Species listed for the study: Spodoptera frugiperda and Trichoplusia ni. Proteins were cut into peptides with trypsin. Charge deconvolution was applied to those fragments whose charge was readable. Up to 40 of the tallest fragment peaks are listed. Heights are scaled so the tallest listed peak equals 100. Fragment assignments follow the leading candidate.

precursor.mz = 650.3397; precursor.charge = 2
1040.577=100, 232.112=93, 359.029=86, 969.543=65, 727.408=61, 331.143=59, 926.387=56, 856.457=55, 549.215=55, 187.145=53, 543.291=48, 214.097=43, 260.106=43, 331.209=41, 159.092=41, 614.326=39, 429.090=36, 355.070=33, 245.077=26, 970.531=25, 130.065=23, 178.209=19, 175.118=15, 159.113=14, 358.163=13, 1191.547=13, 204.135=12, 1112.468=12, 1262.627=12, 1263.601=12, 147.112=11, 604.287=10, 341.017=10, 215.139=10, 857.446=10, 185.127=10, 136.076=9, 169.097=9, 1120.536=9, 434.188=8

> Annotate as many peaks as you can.
175.12 = y1 +R; 331.21 = y3 +GV; 543.29 = y5 +PD; 614.33 = y6 +A; 727.41 = y7 +L; 856.46 = y8 +E; 969.54 = y9 +L; 1040.58 = y10 +A; 260.11 = b2 +C[Carbamidomethyl]V; 331.14 = b3 +A; 232.11 = a2; 169.10 = int(AP); 185.13 = int(AL)

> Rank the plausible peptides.
C[Carbamidomethyl]VALELAPDGVR [0.99]

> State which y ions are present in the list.
y1, y3, y5, y6, y7, y8, y9 and y10.